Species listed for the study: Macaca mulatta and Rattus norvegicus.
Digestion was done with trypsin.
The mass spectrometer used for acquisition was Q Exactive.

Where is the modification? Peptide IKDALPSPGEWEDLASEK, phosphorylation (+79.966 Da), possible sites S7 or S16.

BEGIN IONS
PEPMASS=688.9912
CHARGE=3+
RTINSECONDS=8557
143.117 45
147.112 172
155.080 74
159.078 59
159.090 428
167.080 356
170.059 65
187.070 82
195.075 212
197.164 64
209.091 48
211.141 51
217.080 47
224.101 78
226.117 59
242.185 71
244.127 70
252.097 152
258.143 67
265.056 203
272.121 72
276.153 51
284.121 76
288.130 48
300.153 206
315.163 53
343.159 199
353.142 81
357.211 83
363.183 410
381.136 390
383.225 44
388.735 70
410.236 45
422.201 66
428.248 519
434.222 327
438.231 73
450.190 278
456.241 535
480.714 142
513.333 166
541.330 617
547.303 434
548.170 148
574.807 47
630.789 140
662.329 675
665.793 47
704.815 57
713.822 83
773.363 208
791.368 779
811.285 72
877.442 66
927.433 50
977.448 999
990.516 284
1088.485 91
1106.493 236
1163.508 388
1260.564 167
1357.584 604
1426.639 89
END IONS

The modification is located at S7, i.e. IKDALPS(ph)PGEWEDLASEK. It is S7, and not S16, that fits y5 at 547.303, y7 at 791.368 and y8 at 977.448.

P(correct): 99%
Fragment ions:
- y1, 147.112
- y2, 276.153
- y3, 363.183
- y4, 434.222
- y5, 547.303
- y6, 662.329
- y7, 791.368
- y8, 977.448
- y9, 1106.493
- y10, 1163.508
- y11, 1260.564
- y11(2+), 630.789
- b2, 242.185
- b3, 357.211
- b4, 428.248
- b5, 541.330
- b10, 1088.485
- y2-H2O, 258.143
- y7-H2O, 773.363
- y8-NH3(2+), 480.714
- y13-H3PO4, 1426.639
- y13-H3PO4(2+), 713.822
- y17-H3PO4(2+), 927.433
- b4-H2O, 410.236
- b10-H3PO4, 990.516
- a5, 513.333
- internal PG, 155.080
- internal DA, 187.070
- internal LP, 211.141
- internal SE, 217.080
- internal KD, 244.127
- internal PS(ph), 265.056
- internal PGE, 284.121
- internal DAL, 300.153
- internal KDA, 315.163
- internal PS(ph)PGE, 548.170
- imm. W, 159.090